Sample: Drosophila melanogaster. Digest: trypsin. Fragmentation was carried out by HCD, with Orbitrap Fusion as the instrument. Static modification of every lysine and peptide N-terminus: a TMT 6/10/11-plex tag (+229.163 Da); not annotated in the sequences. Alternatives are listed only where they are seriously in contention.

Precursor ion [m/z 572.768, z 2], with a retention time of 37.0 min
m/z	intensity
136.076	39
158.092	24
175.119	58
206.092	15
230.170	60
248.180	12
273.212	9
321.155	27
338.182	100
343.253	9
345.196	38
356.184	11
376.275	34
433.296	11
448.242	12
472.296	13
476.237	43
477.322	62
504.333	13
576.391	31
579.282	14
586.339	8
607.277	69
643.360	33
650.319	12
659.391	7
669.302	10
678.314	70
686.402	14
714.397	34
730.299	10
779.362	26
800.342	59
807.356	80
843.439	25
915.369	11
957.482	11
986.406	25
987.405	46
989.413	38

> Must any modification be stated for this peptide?
No modification to report.

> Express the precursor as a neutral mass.
Result 1143.521 Da; calc: (m/z − 1.00728) × 2.

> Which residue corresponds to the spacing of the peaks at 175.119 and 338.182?
Gap 163.063: tyrosine (Y), residue mass 163.063.

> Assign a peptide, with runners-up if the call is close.
DMMAEYR - 99%

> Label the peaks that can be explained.
imm Y at 136.08, y1-NH3 at 158.09, y1 at 175.12, intact tag at 230.17, y2-NH3 at 321.16, y2 at 338.18, b1 at 345.20, a2 at 448.24, b2 at 476.24, a3 at 579.28, b3 at 607.28, a4 at 650.32, y5 at 669.30, b4 at 678.31, a5 at 779.36, y6 at 800.34, b5 at 807.36

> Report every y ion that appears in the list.
y1, y2, y5 and y6.

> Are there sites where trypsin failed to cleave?
No site was missed.

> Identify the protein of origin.
Kinesin-like protein Klp10A (Klp10A, Q960Z0), residues 779 to 785.